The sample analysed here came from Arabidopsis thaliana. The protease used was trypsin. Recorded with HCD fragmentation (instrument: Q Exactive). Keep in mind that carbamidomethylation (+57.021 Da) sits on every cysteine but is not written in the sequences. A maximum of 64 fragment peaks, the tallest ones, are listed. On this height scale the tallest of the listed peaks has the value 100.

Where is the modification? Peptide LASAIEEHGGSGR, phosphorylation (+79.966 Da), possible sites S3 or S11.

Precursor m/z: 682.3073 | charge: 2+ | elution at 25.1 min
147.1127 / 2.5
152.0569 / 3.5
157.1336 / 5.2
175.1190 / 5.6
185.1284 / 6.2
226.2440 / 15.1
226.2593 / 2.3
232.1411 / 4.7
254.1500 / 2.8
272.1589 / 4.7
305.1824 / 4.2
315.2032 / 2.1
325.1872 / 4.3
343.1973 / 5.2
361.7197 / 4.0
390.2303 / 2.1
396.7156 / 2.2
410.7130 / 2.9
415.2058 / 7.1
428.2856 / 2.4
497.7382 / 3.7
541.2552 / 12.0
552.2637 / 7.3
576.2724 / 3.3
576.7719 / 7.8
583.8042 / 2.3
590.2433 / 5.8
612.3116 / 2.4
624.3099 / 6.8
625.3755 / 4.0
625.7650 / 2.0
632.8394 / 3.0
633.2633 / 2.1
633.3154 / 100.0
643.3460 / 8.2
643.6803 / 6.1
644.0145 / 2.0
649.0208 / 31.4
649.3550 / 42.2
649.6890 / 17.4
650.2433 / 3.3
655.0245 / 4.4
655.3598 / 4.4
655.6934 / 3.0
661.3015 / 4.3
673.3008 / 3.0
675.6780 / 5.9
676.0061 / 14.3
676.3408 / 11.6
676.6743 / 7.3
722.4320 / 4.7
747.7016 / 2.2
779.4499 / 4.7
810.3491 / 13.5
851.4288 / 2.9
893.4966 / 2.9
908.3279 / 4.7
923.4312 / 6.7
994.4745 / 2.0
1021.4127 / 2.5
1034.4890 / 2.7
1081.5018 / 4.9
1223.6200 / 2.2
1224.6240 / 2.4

The position is S11, as in LASAIEEHGGS[Phospho]GR. The modification must be on S11, not on S3, to fit b3 at 272.1589, b4 at 343.1973 and y8 at 908.3279.

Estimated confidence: 99%
Peak labels: 157.1336 is a2, 175.1190 is y1, 185.1284 is b2, 232.1411 is y2, 254.1500 is b3-18, 272.1589 is b3, 315.2032 is a4, 325.1872 is b4-18, 343.1973 is b4, 415.2058 is y5-98, 497.7382 is y10-98^2+, 541.2552 is y11-98^2+, 552.2637 is y6-98, 576.7719 is y12-98^2+, 590.2433 is y11^2+, 625.7650 is y12^2+, 633.3154 is p-98^2+, 650.2433 is y6, 673.3008 is p-18^2+, 810.3491 is y8-98, 851.4288 is b8, 908.3279 is y8, 923.4312 is y9-98, 994.4745 is y10-98, 1021.4127 is y9, 1034.4890 is b11-98, 1081.5018 is y11-98